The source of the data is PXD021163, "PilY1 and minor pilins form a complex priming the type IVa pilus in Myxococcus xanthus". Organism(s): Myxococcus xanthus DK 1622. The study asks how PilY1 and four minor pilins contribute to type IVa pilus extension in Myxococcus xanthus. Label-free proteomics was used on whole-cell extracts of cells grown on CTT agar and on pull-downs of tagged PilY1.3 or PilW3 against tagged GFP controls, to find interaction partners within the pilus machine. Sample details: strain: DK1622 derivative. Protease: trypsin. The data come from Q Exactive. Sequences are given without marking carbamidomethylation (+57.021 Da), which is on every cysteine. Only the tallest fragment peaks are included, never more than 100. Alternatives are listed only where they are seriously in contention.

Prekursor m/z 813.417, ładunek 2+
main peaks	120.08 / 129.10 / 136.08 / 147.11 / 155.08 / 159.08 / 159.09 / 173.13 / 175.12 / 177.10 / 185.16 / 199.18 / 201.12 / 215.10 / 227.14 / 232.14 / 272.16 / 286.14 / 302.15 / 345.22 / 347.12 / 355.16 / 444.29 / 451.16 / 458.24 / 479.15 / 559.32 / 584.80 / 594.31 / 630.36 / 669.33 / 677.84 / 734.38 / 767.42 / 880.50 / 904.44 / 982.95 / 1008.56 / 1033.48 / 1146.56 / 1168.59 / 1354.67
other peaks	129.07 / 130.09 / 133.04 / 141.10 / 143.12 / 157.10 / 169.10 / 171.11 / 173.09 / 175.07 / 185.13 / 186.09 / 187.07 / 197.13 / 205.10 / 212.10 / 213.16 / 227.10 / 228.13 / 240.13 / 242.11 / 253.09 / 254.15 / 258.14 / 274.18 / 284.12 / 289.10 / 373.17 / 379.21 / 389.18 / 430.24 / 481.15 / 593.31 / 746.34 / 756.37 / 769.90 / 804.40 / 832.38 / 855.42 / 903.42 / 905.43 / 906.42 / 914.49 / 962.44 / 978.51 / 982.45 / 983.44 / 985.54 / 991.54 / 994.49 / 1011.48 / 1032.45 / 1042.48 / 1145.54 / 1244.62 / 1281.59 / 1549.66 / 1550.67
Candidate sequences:
#1 SALWCQIHADVLGR [0.99]
Modifications: only the fixed ones
Calculated mass: 1624.8144 Da
Intensity explained: 60%
Protein match: Xylulokinase (MXAN_2879, Q1D8D3)
Position in protein: 443-456
Species: Myxococcus xanthus
Observed mass: 1624.819 Da
Labelled peaks:
133.04  imm. C(cam)
143.12  int LG-CO
159.08  b2
159.09  imm. W
171.11  int LG
175.12  y1
185.13  int AL
185.16  int VL-CO
187.07  int AD
213.16  int VL
215.10  int DV
232.14  y2
254.15  b3-H2O
272.16  b3
286.14  int ADV
289.10  int CQ
345.22  y3
347.12  int WC
379.21  int QIH
430.24  a4
444.29  y4
458.24  b4
559.32  y5
584.80  y10(2+)
630.36  y6
669.33  y11-NH3(2+)
677.84  y11(2+)
734.38  y12(2+)
746.34  b6
767.42  y7
769.90  y13(2+)
804.40  precursor-H2O(2+)
880.50  y8
991.54  y9-NH3
1008.56  y9
1168.59  y10
1281.59  b11
1354.67  y11